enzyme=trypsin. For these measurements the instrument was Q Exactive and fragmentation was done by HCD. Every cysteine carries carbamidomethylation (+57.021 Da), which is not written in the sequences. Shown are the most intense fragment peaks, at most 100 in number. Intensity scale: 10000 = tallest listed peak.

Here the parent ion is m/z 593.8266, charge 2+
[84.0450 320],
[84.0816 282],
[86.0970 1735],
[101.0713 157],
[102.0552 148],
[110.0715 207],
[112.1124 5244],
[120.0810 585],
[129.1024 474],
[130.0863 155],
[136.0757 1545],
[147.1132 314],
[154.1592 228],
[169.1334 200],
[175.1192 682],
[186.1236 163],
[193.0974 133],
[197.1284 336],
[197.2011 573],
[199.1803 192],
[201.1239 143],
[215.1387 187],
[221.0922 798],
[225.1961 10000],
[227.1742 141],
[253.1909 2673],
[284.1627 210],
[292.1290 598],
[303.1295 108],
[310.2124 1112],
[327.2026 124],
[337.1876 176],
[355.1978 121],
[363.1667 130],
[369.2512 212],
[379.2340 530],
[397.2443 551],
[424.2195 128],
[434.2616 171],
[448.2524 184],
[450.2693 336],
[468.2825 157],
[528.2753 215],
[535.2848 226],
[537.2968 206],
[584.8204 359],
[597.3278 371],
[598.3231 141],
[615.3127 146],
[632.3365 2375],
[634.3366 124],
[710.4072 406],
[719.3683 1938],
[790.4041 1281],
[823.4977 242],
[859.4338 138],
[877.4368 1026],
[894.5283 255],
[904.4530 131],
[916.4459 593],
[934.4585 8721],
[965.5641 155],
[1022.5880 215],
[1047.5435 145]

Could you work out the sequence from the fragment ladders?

The precursor, m/z 593.8266 with charge state 2+, has neutral mass 1185.639 Da.

y series read C-terminus first; origin at water plus a proton (19.018):
y1 175.1192: +156.1014 = R
y ion 448.2524: +273.1332 = a gap that may be C(+57.02) + L/I (this step gives no order)
y ion 535.2848: +87.0324 = S
y ion 632.3365: +97.0517 = P
y ion 719.3683: +87.0318 = S
y ion 790.4041: +71.0358 = A
y ion 877.4368: +87.0327 = S
y ion 934.4585: +57.0217 = G
y ion 1047.5435: +113.0850 = L/I
Spacing between the final y ion and MH+: 139.10 = L/I with the terminal +26.02

b-ion ladder, read starting at the N-terminus, from a single proton (1.007):
b ion 253.1909: +252.1836 = a stretch of undetermined residues
b ion 310.2124: +57.0215 = G
b ion 397.2443: +87.0319 = S
b ion 468.2825: +71.0382 = A

These singly charged ions give only part of the sequence: [+26.0157]-LLGSASPS<gap 273.1332>R. Any L could be I.

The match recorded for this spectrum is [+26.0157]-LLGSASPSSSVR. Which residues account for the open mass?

273.1332 Da is SSV, whose residues add up to 273.132.
Its calculated mass is 1185.635 Da, and the precursor gives 1185.639.

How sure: 85%
Ions assigned: 225.1961 -> a2 | 934.4585 -> y10 | 112.1124 -> a1 | 253.1909 -> b2 | 632.3365 -> y6 | 719.3683 -> y7 | 86.0970 -> imm(L/I) | 790.4041 -> y8 | 310.2124 -> b3 | 877.4368 -> y9 | 175.1192 -> y1 | 916.4459 -> y10-H2O | 397.2443 -> b4 | 379.2340 -> b4-H2O | 584.8204 -> prec-H2O++ | 450.2693 -> b5-H2O | 535.2848 -> y5 | 369.2512 -> a4 | 448.2524 -> y4 | 468.2825 -> b5 | 615.3127 -> y6-NH3 | 1047.5435 -> y11 | 859.4338 -> y9-H2O | 303.1295 -> int(GSAS)